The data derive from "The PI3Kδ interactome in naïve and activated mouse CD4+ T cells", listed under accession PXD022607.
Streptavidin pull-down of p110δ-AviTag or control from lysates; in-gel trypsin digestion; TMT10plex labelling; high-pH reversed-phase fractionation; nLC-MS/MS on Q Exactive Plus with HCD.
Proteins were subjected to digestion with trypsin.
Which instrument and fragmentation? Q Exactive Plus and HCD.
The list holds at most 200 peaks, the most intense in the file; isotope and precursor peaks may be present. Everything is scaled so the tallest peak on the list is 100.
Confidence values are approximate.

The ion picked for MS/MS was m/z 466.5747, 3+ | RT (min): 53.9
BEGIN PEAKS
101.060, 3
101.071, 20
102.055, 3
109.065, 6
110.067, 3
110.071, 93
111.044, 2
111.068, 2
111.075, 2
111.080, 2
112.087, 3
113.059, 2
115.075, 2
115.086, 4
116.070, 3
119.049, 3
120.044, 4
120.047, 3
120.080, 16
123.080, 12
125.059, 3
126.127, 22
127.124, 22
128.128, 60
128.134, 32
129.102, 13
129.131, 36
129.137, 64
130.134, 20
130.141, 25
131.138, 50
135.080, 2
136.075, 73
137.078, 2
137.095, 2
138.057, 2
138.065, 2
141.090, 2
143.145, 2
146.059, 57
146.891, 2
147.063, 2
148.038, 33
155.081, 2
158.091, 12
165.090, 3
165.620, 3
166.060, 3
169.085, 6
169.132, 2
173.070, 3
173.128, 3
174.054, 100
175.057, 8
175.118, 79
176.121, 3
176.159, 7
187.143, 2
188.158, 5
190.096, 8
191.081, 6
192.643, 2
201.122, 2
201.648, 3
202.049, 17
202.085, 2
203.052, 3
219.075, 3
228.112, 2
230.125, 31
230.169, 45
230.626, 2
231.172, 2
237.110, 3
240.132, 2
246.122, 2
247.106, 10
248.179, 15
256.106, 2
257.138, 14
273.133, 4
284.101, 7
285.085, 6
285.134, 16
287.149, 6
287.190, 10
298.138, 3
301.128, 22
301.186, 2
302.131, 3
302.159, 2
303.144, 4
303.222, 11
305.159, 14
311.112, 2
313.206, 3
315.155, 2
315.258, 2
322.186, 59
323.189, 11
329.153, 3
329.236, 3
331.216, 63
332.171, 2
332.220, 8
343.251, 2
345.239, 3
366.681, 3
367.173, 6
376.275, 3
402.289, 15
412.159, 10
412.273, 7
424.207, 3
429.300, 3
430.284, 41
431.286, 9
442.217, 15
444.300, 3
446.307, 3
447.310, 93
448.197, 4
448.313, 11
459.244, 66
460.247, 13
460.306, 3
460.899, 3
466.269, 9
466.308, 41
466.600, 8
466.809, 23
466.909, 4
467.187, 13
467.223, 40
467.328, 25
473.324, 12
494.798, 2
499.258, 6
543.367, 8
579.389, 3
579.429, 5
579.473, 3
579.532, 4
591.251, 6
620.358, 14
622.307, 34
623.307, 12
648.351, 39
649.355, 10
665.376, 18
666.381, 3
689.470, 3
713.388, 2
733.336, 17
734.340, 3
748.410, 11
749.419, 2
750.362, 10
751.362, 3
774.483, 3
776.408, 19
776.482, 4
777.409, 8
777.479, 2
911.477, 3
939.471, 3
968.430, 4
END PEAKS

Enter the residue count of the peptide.
Residues: 8.

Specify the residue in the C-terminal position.
Arginine, R.

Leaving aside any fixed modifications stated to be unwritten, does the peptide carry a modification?
Yes, specifically a TMT 6/10/11-plex tag on the N-terminus and dioxidation on W3.

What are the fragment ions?
101.071 Q immonium
110.071 H immonium
111.075 H immonium 13C
112.087 R-NH3 immonium
120.080 F immonium
126.127 tag reporter
127.124 tag reporter
128.128 tag reporter
128.134 tag reporter
129.131 tag reporter
129.137 tag reporter
130.134 tag reporter
130.141 tag reporter
131.138 tag reporter
136.075 Y immonium
137.078 Y immonium 13C
158.091 y1-NH3
175.118 y1
176.121 y1 13C
230.125 y3²⁺
230.169 intact tag
230.626 y3²⁺ 13C
231.172 intact tag 13C
257.138 HF-CO internal
273.133 YH-CO internal
285.134 HF internal
301.128 YH internal
302.131 YH internal 13C
303.144 y4-NH3²⁺
303.222 a1
305.159 y2-NH3
322.186 y2
323.189 y2 13C
331.216 b1
332.220 b1 13C
367.173 y5-NH3²⁺
402.289 a2
412.273 b2-H2O
430.284 b2
431.286 b2 13C
442.217 y3-NH3
448.197 YHF internal
459.244 y3
460.247 y3 13C
460.899 precursor-NH3³⁺
620.358 a3
622.307 y4
623.307 y4 13C
648.351 b3
649.355 b3 13C
733.336 y5-NH3
734.340 y5-NH3 13C
748.410 a4
749.419 a4 13C
750.362 y5
751.362 y5 13C
776.408 b4
777.409 b4 13C
911.477 a5
939.471 b5
968.430 y6

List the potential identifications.
(tmt)-TVW(diox)QYHFR
Est. probability: 0.90
Lower-ranked matches: -